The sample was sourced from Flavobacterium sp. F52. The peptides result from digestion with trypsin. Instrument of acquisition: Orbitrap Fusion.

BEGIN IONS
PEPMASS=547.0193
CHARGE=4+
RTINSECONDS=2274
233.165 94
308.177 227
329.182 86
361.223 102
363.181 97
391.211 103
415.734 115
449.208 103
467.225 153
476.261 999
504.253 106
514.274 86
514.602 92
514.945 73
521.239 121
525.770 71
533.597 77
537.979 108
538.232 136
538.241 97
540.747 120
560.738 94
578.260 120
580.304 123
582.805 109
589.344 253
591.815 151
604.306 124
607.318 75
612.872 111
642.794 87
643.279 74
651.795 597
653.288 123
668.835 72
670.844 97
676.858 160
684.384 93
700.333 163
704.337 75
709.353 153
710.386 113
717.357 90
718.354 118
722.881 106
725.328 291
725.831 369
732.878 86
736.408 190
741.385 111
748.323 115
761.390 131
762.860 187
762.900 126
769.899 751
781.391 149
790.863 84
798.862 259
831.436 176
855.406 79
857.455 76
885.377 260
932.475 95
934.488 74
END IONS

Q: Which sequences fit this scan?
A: HGIPAIFFFNGVHEDYHGK - 99%

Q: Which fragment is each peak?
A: 476.261 is b5; 504.253 is y4; 521.239 is y9++; 578.260 is y10++; 589.344 is b6; 642.794 is y11-H2O++; 643.279 is y11-NH3++; 651.795 is y11++; 725.328 is y12++; 725.831 is y12++ 13C; 736.408 is b7; 748.323 is y6; 798.862 is y13++; 855.406 is y14++; 885.377 is y7